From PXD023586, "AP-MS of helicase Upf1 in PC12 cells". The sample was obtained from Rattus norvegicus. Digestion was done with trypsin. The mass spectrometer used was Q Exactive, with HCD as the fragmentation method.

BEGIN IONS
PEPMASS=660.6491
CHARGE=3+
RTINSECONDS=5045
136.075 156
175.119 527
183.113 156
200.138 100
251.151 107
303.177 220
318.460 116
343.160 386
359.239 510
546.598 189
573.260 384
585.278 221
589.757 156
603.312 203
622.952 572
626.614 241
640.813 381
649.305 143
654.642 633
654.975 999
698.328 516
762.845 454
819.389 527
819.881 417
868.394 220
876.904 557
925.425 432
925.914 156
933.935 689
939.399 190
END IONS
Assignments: 175.119 [y1], 200.138 [a2], 343.160 [b3], 359.239 [y3], 546.598 [y14^3], 585.278 [b5], 603.312 [y5], 622.952 [y16^3], 654.642 [parent-H2O^3], 654.975 [parent-NH3^3], 698.328 [y12^2], 762.845 [y13^2], 819.389 [y14^2], 868.394 [y15-NH3^2], 876.904 [y15^2], 933.935 [y16^2]
Candidate: LNDLEDALQQAKEDLAR, carrying a calcium ion in place of two protons (+37.947 Da) at an undetermined site, high, 90%
Protein's organism: Homo sapiens
Precursor neutral mass: 1978.925 Da